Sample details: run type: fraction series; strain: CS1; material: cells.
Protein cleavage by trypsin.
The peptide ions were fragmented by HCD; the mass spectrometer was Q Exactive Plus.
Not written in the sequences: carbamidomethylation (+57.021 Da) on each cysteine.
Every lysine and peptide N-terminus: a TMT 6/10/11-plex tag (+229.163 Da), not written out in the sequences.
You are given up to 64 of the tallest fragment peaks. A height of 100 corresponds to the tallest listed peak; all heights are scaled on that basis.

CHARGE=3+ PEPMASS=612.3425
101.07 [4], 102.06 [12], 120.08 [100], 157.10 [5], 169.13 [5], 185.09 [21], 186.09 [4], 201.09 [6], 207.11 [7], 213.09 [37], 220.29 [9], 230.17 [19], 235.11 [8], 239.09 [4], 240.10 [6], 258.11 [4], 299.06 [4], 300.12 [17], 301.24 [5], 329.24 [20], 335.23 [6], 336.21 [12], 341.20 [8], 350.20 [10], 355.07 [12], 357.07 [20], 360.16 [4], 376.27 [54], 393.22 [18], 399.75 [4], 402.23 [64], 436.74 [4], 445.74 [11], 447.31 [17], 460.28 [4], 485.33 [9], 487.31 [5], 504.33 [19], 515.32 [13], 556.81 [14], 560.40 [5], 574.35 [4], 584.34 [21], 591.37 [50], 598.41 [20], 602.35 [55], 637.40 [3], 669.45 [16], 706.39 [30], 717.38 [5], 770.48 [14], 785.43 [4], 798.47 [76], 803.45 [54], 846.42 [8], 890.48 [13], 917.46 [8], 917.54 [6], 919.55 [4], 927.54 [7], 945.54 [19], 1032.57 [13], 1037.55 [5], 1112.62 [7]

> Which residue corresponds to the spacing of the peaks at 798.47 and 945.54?
The gap comes to 147.07. The residue that fits is phenylalanine (F), residue mass 147.07.

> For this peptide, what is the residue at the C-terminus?
Lysine (K)

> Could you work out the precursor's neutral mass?
1834.006 Da [(m/z − 1.00728) × 3].

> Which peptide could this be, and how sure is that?
VWSPVFSPDSQK (0.99)

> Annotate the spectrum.
101.07 imm(Q), 120.08 imm(F), 157.10 internal-SP-28, 185.09 internal-SP, 207.11 internal-FS-28, 213.09 internal-PD, 230.17 intact tag, 235.11 internal-FS, 300.12 internal-SPD, 301.24 a1, 329.24 b1, 376.27 y1, 393.22 y5-18^2, 402.23 y5^2, 436.74 y6-18^2, 445.74 y6^2, 487.31 y2-17, 504.33 y2, 515.32 b2, 574.35 a3, 584.34 b3-18, 591.37 y3, 602.35 b3, 706.39 y4, 770.48 a5, 785.43 y5-18, 798.47 b5, 803.45 y5, 890.48 y6, 917.54 a6, 927.54 b6-18, 945.54 b6, 1032.57 b7, 1037.55 y7

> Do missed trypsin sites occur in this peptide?
No.